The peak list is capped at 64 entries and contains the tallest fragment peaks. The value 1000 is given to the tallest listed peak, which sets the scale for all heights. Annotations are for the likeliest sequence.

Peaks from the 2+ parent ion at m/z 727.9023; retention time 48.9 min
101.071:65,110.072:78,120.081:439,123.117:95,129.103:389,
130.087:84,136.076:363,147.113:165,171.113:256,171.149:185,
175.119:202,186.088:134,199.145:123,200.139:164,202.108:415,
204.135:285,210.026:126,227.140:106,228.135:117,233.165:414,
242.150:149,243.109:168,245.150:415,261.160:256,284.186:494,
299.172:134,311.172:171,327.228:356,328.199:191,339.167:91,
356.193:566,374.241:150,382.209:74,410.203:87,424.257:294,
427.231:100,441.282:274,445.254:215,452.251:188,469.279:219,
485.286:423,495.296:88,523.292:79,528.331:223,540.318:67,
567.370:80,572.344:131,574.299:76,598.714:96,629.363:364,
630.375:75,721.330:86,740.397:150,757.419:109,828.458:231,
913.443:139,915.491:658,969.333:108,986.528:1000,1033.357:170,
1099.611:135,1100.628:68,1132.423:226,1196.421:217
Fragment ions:
imm. Q 101.071
y1-H2O 129.103
y1-NH3 130.087
y1 147.113
b2 171.113
y2 204.135
internal GLG 228.135
b3 242.150
internal GAN 243.109
internal ANI 299.172
a4 328.199
b4-NH3 339.167
b4 356.193
y4 374.241
a5 441.282
b5-NH3 452.251
b5 469.279
b6-NH3 523.292
b6 540.318
y6 572.344
y7 629.363
y8-NH3 740.397
y8 757.419
y9 828.458
y10 915.491
y11 986.528
y12 1099.611
Assignment: LGANIASAQGPTGLGK 99%
Chemical formula: C62H107N19O21; Theoretical neutral mass: 1453.7889 Da; Bond coverage: 12 of 15; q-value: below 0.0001; Protein's organism: Ectocarpus siliculosus; Observed mass: 1453.790 Da; Order taken from the database: L1-G2, P11-T12, G13-L14

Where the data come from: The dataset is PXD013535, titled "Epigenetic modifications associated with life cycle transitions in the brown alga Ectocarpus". The sample is from Ectocarpus siliculosus. Sample conditions: strain: Ec32; material: histones from isolated nuclei; extract: acid-extracted histones, SDS-PAGE gel band, protease digest. Proteolytic enzyme: trypsin. The mass spectrometer used was Q Exactive HF-X, with HCD as the fragmentation method.